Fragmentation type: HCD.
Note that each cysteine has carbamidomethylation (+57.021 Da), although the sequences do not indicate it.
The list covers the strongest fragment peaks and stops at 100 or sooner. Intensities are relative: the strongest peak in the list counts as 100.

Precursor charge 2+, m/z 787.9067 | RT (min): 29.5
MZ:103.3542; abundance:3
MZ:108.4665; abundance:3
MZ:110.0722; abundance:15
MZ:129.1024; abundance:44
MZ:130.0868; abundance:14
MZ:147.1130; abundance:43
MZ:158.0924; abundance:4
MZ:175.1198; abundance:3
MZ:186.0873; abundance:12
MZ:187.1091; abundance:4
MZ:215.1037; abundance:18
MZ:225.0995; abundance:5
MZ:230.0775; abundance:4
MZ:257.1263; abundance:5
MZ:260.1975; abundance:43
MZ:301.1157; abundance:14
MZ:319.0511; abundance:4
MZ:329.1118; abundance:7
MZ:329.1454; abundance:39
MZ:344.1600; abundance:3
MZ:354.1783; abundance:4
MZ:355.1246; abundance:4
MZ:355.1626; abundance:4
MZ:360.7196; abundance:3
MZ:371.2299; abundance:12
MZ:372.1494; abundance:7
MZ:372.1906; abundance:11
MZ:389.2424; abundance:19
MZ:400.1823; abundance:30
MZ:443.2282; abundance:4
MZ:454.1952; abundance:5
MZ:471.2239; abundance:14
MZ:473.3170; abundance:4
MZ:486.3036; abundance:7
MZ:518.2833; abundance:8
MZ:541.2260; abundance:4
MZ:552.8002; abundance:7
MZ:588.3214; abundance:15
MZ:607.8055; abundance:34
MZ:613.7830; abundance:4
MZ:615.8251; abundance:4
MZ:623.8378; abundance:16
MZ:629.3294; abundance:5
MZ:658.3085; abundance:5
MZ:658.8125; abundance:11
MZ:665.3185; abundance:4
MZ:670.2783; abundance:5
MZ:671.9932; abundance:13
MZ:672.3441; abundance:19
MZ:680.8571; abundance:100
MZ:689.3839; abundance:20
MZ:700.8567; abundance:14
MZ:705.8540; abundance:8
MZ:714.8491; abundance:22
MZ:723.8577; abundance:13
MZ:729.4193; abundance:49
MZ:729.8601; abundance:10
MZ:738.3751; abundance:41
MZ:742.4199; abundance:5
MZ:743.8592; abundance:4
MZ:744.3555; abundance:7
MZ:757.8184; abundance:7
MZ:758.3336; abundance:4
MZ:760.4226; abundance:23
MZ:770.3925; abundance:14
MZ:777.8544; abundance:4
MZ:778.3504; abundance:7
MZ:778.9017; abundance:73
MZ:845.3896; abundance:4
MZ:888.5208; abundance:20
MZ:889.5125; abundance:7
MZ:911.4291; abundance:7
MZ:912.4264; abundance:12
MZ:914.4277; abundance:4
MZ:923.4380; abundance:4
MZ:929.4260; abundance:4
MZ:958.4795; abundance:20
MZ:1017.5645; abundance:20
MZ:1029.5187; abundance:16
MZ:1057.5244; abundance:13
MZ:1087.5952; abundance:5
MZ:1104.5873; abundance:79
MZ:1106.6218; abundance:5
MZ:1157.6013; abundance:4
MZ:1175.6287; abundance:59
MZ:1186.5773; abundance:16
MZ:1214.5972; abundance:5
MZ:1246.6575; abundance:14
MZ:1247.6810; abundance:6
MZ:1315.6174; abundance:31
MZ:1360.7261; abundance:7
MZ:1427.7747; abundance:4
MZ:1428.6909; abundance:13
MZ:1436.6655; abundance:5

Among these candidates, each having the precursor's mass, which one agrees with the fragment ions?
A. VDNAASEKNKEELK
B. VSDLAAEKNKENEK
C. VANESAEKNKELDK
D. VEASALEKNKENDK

Candidate A. Looking at matched b and y ions, we get 27 for A, 5 for B, 4 for C and 4 for D.

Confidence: confident
Matched peaks: y_1 147.11, y_2 260.20, y_3 389.24, y_4 518.28, y_6 760.42, y_7 888.52, y_8 1017.56, y_9 1104.59, y_9++ 552.80, y_10 1175.63, y_10++ 588.32, y_11 1246.66, y_11++ 623.84, y_12 1360.73, y_12++ 680.86, y_13++ 738.38, b_2 215.10, b_3 329.15, b_4 400.18, b_5 471.22, b_9 929.43, b_10 1057.52, b_11 1186.58, b_12 1315.62, b_12++ 658.31, b_13 1428.69, b_13++ 714.85, y_1-H2O 129.10, y_1-NH3 130.09, y_3-H2O 371.23, y_6-H2O 742.42, y_10-H2O 1157.60, y_12-NH3++ 672.34, y_13-NH3++ 729.86, b_5-NH3 454.20, b_6-NH3 541.23, b_7-NH3 670.28, b_9-H2O 911.43, b_13-H2O++ 705.85, a_2 187.11, a_4 372.19, a_5 443.23, prec-H2O++ 778.90, int(NA-CO) 158.09, int(NA) 186.09, int(DN) 230.08, int(NAA) 257.13, int(DNA) 301.12, int(NAAS) 344.16, int(DNAA) 372.15